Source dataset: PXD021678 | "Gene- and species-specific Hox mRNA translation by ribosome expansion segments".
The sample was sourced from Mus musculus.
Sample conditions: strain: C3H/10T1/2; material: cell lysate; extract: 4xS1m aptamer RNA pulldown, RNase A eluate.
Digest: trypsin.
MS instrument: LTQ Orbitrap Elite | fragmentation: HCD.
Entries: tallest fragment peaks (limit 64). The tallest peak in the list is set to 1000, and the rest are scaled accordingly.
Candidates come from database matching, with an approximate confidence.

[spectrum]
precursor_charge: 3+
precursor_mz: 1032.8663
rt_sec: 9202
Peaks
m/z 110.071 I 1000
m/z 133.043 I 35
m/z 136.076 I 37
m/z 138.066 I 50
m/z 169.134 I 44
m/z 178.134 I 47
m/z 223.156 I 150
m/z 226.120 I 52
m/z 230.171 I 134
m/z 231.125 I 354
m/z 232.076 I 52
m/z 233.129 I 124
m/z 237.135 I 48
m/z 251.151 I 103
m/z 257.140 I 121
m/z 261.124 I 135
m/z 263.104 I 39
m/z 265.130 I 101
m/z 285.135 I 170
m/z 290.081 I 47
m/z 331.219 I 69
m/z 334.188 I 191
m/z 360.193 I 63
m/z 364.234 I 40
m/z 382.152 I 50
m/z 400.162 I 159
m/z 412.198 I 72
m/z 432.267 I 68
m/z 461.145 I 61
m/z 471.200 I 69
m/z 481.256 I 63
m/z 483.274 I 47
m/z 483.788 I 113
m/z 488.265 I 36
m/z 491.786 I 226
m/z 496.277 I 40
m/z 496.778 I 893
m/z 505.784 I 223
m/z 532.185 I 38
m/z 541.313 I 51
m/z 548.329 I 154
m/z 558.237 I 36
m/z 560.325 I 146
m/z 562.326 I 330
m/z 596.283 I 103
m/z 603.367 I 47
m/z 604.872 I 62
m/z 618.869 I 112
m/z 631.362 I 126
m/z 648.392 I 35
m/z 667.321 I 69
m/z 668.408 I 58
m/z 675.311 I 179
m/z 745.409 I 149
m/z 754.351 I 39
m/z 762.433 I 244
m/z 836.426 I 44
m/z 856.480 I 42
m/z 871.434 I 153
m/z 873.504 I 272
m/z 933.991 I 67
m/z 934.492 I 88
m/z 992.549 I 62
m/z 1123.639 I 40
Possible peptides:
#1 TTQANK[TMT6plex]HIIVAC[Carbamidomethyl]EGNPYVPVHFDASV	90%
Modified residues: a TMT 6/10/11-plex tag on K6 and carbamidomethylation on C12; Theoretical neutral mass: 3095.5701 Da; Precursor error: +2.2 ppm; Intensity explained: 69%; Neutral mass: 3095.577 Da; Stretches of unproven order: T1-K6, A11-N15, P16-V18, P19-V20, H21-V26
Fragment assignments: H immonium (110.071); b7-18^2 (496.778); b8^2 (562.326); b6 (873.504); b7^2 (505.784); int. PVH (334.188); y6 (675.311); int. HF (285.135); int. HFD (400.162); y8 (871.434); int. HI-28 (223.156); int. PY (261.124); cleaved tag (230.171); int. PY-28 (233.129); int. HF-28 (257.140); b9^2 (618.869); int. PVHFD (596.283); int. HI (251.151); b15^2 M+1 (934.492); int. HFDA (471.200); int. PVHFDA (667.321); b15^2 (933.991); int. PVHF (481.256); int. PYV (360.193); b7-18 (992.549); int. C[Carbamidomethyl]EGN (461.145); b10^2 (668.408); int. AC[Carbamidomethyl] (232.076); int. VH (237.135); int. C[Carbamidomethyl]E (290.081); b6-17 (856.480); int. HII (364.234); b8 (1123.639); int. FD (263.104); Y immonium (136.076); C(cam) immonium (133.043)